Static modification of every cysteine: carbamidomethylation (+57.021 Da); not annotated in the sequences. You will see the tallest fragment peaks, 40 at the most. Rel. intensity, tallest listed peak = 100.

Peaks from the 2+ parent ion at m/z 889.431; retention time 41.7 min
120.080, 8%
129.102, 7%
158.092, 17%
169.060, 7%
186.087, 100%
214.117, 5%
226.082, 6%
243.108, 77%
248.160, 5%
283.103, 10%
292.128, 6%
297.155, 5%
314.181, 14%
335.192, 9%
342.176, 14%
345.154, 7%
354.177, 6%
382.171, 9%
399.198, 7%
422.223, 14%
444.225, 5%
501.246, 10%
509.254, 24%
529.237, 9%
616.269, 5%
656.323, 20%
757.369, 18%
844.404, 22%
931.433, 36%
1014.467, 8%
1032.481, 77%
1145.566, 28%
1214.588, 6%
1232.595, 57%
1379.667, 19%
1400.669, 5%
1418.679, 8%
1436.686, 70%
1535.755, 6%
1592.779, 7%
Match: NAGVGFSITSSTFSSSTK (confidence 0.99)
PTMs: none
Backbone bonds with an ion: 15 of 17
Observed mass: 1776.847 Da
Fragment ions: 248.160: y2 | 335.192: y3 | 422.223: y4 | 509.254: y5 | 656.323: y6 | 757.369: y7 | 844.404: y8 | 931.433: y9 | 1032.481: y10 | 1145.566: y11 | 1232.595: y12 | 1379.667: y13 | 1436.686: y14 | 1535.755: y15 | 1592.779: y16 | 186.087: b2 | 243.108: b3 | 342.176: b4 | 399.198: b5 | 129.102: y1-H2O | 1014.467: y10-H2O | 1214.588: y12-H2O | 1418.679: y14-H2O | 169.060: b2-NH3 | 226.082: b3-NH3 | 382.171: b5-NH3 | 529.237: b6-NH3 | 616.269: b7-NH3 | 158.092: a2 | 314.181: a4 | 214.117: int GVG | 292.128: int GFS | 120.080: F immonium

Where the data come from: The experiment used HCD for fragmentation. The sample consists of synthetic peptides.